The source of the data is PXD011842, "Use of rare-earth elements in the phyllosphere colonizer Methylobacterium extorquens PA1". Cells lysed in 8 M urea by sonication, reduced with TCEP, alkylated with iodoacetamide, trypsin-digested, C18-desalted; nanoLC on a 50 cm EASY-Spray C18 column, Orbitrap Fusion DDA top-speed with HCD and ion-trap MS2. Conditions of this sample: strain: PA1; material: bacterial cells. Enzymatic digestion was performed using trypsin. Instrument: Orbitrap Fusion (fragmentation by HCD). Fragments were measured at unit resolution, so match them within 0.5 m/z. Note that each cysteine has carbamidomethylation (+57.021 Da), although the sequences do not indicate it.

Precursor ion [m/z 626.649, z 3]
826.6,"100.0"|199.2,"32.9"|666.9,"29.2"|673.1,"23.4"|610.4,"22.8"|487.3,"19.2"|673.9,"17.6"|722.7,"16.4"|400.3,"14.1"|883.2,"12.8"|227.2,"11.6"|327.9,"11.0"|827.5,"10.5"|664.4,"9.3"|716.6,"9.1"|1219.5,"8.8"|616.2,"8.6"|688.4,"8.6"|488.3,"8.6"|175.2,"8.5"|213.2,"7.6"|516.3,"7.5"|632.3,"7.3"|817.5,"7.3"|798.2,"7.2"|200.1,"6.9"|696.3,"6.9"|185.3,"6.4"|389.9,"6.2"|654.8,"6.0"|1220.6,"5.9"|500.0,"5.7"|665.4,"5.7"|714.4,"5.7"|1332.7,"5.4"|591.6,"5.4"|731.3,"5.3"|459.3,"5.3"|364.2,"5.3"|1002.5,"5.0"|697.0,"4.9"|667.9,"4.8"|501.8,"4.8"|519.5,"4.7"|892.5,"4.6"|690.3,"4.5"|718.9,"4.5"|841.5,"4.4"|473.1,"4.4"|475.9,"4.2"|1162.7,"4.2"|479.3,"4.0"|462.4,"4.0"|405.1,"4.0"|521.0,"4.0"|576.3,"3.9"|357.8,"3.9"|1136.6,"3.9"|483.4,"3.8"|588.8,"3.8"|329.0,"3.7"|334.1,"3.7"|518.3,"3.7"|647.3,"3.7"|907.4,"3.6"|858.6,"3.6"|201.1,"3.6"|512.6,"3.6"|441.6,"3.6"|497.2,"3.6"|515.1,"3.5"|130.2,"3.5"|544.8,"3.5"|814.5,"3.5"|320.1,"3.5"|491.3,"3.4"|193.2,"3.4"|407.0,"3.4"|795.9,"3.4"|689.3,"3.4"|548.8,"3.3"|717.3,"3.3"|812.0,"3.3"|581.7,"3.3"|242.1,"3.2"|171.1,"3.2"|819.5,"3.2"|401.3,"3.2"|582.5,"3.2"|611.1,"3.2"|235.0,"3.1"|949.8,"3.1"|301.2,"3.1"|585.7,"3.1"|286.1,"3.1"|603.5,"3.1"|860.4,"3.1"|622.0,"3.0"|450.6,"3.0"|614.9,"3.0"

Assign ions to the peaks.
{"y1": 175.2, "y3": 459.3, "y4": 516.3, "y6": 688.4, "y9": 1002.5, "y9^2": 501.8, "y11": 1219.5, "y11^2": 610.4, "y12": 1332.7, "y12^2": 666.9, "y15^2": 826.6, "y16^2": 883.2, "b2": 227.2, "b13-H2O^2": 673.1, "a2": 199.2, "y13^2 or b7": 716.6, "y6 isotope": 689.3, "y11 isotope": 1220.6}

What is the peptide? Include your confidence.
ILGYVLGCGEKGDGFHR
Assignment confidence: 99%

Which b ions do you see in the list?
b2.

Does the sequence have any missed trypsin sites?
Yes: after K11 (1 in all).

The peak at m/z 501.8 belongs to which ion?
The m/z 501.8 peak is y9^2, meaning the last 9 residues (GEKGDGFHR), charge 2+.